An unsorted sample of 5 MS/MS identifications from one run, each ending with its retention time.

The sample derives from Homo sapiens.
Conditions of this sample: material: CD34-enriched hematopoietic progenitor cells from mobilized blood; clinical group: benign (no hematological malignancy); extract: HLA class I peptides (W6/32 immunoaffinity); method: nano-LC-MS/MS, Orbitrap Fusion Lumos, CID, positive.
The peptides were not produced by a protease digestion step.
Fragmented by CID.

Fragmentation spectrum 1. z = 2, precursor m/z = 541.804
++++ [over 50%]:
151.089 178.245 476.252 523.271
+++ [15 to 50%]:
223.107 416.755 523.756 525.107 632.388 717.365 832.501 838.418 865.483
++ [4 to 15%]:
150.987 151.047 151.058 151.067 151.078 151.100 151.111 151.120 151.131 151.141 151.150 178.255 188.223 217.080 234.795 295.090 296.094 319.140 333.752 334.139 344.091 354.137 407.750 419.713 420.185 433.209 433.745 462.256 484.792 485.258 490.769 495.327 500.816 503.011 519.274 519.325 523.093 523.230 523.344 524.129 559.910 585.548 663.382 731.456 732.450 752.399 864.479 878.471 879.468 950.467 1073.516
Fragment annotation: 495.327 = y4, 632.388 = y5 +H, 731.456 = y6 +V, 832.501 = y7 +T, 416.755 = y7++, 838.418 = b7, 419.713 = b7++, 476.252 = b8++ +L, 407.750 = y7-H2O++, 334.139 = b3-H2O, 433.209 = b4-H2O, 223.107 = a2
Proposed sequence: SYTVHLHLL (high, 99%)
RT: 57.6 min

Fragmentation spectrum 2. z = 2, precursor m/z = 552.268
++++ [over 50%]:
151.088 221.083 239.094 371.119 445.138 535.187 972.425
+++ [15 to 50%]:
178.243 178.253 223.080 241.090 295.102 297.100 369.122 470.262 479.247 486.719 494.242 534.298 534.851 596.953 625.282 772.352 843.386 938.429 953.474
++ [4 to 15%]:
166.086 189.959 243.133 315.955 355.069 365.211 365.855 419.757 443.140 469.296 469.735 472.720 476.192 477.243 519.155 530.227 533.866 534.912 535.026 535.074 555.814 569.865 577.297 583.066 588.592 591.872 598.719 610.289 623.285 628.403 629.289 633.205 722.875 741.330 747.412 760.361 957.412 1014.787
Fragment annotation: 479.247 = y4, 610.289 = y5 +M, 741.330 = y6 +M, 494.242 = b4, 625.282 = b5 +M, 772.352 = b6 +F, 843.386 = b7 +A, 972.425 = b8 +E, 486.719 = b8++, 243.133 = y2-H2O, 957.412 = y8-H2O
Proposed sequence: KYAMMFAEL (high, 99%)
RT: 74.6 min

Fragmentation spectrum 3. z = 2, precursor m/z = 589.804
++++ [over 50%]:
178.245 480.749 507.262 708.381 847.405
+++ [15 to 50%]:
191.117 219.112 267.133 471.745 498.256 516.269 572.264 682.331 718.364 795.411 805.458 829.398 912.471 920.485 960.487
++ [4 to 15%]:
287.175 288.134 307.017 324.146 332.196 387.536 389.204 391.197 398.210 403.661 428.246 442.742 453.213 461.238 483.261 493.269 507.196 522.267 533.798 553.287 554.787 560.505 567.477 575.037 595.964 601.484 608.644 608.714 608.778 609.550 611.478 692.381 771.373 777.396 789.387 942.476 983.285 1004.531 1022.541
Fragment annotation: 267.133 = y2 +TF, 453.213 = y3 +W, 718.364 = y5 +KH, 847.405 = y6 +E, 960.487 = y7 +I, 480.749 = y7++, 219.112 = b2 +AF, 332.196 = b3 +I, 461.238 = b4 +E, 912.471 = b7 +KHW, 507.262 = b8++ +T, 572.264 = y4-H2O, 829.398 = y6-H2O, 942.476 = y7-H2O, 471.745 = y7-H2O++, 708.381 = b6-H2O, 498.256 = b8-H2O++, 191.117 = a2, 288.134 = internal-WT, 324.146 = internal-HW, 553.287 = internal-KHWT
Proposed sequence: AFIEKHWTF (high, 99%)
RT: 57.3 min

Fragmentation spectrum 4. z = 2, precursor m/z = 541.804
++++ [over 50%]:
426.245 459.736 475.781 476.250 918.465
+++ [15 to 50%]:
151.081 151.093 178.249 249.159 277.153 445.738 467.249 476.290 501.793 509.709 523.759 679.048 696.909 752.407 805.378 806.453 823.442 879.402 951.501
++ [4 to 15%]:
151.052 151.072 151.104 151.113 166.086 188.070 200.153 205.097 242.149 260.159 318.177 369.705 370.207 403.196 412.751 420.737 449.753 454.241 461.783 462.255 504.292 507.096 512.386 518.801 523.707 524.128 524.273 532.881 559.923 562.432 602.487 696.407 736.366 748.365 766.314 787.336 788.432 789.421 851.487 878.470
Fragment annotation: 260.159 = y2 +QI, 806.453 = y7, 277.153 = b2 +LY, 504.292 = b4 +AR, 752.407 = b6 +FT, 823.442 = b7 +A, 951.501 = b8 +Q, 476.250 = b8++, 242.149 = y2-H2O, 788.432 = y7-H2O, 789.421 = y7-NH3, 467.249 = b8-H2O++, 249.159 = a2
Proposed sequence: LYARFTAQI (high, 99%)
RT: 58.4 min

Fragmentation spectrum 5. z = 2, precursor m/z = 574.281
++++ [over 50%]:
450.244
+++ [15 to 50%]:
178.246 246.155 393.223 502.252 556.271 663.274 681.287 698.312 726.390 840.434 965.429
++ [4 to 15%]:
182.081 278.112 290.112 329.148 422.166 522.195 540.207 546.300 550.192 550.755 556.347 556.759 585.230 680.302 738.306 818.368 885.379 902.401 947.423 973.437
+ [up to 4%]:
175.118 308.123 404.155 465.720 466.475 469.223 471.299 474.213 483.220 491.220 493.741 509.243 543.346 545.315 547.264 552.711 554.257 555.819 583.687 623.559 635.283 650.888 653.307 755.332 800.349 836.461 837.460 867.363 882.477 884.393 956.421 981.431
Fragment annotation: 175.118 = y1 +R, 246.155 = y2 +A, 393.223 = y3 +F, 450.244 = y4 +G, 726.390 = y6 +YL, 840.434 = y7 +N, 502.252 = y8++ +Y, 308.123 = b3 +GSY, 422.166 = b4 +N, 585.230 = b5 +Y, 698.312 = b6 +L, 755.332 = b7 +G, 902.401 = b8 +F, 973.437 = b9 +A, 546.300 = y5-NH3, 493.741 = y8-NH3++, 290.112 = b3-H2O, 404.155 = b4-H2O, 680.302 = b6-H2O, 681.287 = b6-NH3, 738.306 = b7-NH3, 884.393 = b8-H2O, 885.379 = b8-NH3, 278.112 = internal-YN, 554.257 = internal-YNYL
Proposed sequence: GSYNYLGFAR (high, 99%)
RT: 57.6 min